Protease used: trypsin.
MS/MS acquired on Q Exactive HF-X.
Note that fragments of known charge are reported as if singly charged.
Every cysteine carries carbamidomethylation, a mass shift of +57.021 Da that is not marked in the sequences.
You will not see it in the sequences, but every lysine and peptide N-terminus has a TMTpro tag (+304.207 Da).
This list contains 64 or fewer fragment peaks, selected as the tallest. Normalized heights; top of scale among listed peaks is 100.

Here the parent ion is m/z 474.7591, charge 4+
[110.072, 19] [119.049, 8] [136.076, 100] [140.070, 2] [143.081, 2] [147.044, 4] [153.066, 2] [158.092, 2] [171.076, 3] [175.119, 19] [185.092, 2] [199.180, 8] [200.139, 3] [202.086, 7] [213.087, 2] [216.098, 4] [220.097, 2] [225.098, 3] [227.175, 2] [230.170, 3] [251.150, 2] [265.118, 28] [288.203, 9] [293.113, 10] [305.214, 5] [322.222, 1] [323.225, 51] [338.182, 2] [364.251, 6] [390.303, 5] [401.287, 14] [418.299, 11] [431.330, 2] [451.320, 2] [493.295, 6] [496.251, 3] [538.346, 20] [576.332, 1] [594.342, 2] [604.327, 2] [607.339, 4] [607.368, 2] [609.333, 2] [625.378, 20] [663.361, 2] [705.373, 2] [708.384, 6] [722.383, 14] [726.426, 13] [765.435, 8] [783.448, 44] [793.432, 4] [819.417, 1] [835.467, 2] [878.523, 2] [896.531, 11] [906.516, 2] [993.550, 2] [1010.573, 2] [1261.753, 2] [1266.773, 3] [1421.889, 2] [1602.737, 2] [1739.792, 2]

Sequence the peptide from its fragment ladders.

Since the precursor at m/z 474.7591 has charge 4+, its neutral mass is 1895.007 Da.

y-ion series, C-terminus onward, starting at 19.018 (water plus a proton):
y1 175.119: +156.101 = R
y2 288.203: +113.084 = L/I
y3 401.287: +113.084 = L/I
y4 538.346: +137.059 = H
y5 625.378: +87.032 = S
y6 726.426: +101.048 = T
y7 783.448: +57.022 = G
y8 896.531: +113.083 = L/I
y9 1010.573: +114.042 = N
Remainder from the last y ion to MH+: 885.44 = a gap, left open

That gives [885.44 Da]NLGTSHLLR; these steps do not settle the rest. Any L could be I.

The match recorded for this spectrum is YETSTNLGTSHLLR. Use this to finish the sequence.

The gap of 885.44 is [+304.2071]-YETST, calculated 885.440.
Calculated mass 1895.007 Da; observed 1895.007 Da.

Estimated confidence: secure
Annotated peaks: y1 at 175.119, y2 at 288.203, y3 at 401.287, y4 at 538.346, y5 at 625.378, y6 at 726.426, y7 at 783.448, y8 at 896.531, y9 at 1010.573, y1-NH3 at 158.092, y5-H2O at 607.368, y7-H2O at 765.435, y8-H2O at 878.523, y9-NH3 at 993.550, int LL-CO at 199.180, int TN at 216.098, int SH at 225.098, int LL at 227.175, int HL at 251.150, int SHL at 338.182, immonium H at 110.072, immonium Y at 136.076, cleaved tag at 305.214